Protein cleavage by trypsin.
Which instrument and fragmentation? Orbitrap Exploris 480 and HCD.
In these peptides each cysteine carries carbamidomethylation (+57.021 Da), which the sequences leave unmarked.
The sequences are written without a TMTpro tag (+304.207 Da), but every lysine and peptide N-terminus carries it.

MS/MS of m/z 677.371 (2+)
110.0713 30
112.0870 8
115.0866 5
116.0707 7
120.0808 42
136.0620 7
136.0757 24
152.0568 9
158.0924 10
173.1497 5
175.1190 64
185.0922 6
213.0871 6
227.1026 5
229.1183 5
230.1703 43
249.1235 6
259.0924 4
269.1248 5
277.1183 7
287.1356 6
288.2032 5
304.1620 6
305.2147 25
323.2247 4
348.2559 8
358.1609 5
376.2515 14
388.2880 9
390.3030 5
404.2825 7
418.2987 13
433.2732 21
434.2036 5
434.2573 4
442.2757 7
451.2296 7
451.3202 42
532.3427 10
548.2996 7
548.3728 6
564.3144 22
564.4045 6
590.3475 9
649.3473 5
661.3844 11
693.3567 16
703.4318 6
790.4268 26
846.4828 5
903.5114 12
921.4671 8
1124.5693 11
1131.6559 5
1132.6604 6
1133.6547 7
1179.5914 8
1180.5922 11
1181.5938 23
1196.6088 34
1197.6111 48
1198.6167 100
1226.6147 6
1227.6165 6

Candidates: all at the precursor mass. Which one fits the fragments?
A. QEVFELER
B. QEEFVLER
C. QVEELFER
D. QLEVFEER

Which one? C, QVEELFER. Matched b and y ions by option: 6 for A, 4 for B, 11 for C and 4 for D.

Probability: 99%
Peak labels: 175.1190: y1; 304.1620: y2; 451.2296: y3; 564.3144: y4; 693.3567: y5; 921.4671: y7; 433.2732: b1; 532.3427: b2; 661.3844: b3; 790.4268: b4; 903.5114: b5; 158.0924: y1-NH3; 287.1356: y2-NH3; 434.2036: y3-NH3; 358.1609: internal-VEE; 112.0870: immonium R-NH3; 120.0808: immonium F; 305.2147: whole tag